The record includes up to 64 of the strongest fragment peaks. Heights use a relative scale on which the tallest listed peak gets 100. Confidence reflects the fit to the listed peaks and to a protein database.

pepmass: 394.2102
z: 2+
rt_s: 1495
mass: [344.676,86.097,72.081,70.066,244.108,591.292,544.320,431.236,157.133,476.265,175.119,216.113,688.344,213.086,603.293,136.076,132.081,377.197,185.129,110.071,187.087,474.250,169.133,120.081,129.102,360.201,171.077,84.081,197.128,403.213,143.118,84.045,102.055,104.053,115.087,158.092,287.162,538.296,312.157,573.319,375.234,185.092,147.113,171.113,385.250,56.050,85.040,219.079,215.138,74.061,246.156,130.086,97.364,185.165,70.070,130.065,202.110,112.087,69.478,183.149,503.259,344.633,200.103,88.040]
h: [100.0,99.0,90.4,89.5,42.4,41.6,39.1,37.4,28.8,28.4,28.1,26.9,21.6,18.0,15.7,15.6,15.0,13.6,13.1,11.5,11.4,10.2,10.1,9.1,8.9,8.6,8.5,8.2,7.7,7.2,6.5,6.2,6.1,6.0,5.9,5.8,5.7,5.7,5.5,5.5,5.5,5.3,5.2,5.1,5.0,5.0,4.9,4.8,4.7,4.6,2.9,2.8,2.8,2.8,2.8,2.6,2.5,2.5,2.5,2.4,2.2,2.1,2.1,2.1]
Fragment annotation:
175.119 → y1
246.156 → y2
377.197 → y3
476.265 → y4
591.292 → y5
688.344 → y6
344.676 → y6 2+
197.128 → b2
312.157 → b3
158.092 → y1-NH3
169.133 → a2
185.092 → internal PD-CO
213.086 → internal PD
70.066 → imm(P)
72.081 → imm(V)
88.040 → imm(D)
104.053 → imm(M)
112.087 → imm(R-NH3)
Best candidate: VPDVMAR
Confidence: very high, 99%
Next best: none in contention
PTMs: none | Elemental formula: C33H58N10O10S | Precursor error: +0.0 ppm | Backbone bonds with an ion: 6 of 6 | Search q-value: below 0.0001 | Source protein: L-seryl-tRNA(Sec) selenium transferase (selA, A1AYS1) | Organism: Paracoccus denitrificans | Precursor neutral mass: 786.406 Da

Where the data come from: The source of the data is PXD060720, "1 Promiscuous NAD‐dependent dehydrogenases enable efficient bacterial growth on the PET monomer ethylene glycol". Material from Paracoccus denitrificans SD1 was analysed. Experimental condition: material: cells. The peptides result from digestion with trypsin. Instrument = Orbitrap Exploris 480; fragmentation = HCD.